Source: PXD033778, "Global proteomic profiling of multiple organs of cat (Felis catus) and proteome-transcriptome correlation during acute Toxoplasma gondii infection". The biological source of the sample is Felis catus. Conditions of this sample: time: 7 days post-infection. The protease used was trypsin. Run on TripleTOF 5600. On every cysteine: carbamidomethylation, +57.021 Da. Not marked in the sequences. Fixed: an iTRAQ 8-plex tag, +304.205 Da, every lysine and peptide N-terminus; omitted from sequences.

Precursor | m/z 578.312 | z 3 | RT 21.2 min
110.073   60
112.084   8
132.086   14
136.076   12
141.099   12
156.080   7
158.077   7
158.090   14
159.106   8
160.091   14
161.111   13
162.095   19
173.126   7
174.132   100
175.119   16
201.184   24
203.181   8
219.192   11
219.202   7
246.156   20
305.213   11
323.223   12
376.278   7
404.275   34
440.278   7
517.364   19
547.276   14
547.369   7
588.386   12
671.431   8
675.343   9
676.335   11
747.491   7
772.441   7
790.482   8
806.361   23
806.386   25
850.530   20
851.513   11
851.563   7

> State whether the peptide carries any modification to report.
None to report.

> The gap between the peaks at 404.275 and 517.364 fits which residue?
The two peaks differ by 113.089; this matches leucine or isoleucine (L/I), residue mass 113.084.

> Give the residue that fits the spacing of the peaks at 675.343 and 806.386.
gap=131.043; residue=methionine (M); residue mass=131.040

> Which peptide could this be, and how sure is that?
#1 VLATTHMQATEAR (prob. 99%)

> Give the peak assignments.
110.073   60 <Imm-H>
112.084   8 <?>
132.086   14 <?>
136.076   12 <?>
141.099   12 <?>
156.080   7 <?>
158.077   7 <?>
158.090   14 <y1-NH3>
159.106   8 <?>
160.091   14 <?>
161.111   13 <?>
162.095   19 <?>
173.126   7 <?>
174.132   100 <?>
175.119   16 <y1>
201.184   24 <?>
203.181   8 <?>
219.192   11 <?>
219.202   7 <?>
246.156   20 <y2>
305.213   11 <whole tag>
323.223   12 <?>
376.278   7 <?>
404.275   34 <b1>
440.278   7 <?>
517.364   19 <b2>
547.276   14 <y5>
547.369   7 <?>
588.386   12 <?>
671.431   8 <b4-H2O>
675.343   9 <y6>
676.335   11 <?>
747.491   7 <?>
772.441   7 <?>
790.482   8 <b5>
806.361   23 <?>
806.386   25 <y7>
850.530   20 <?>
851.513   11 <?>
851.563   7 <?>

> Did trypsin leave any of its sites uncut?
Missed cleavages: none.

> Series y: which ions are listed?
y1, y2, y5, y6 and y7.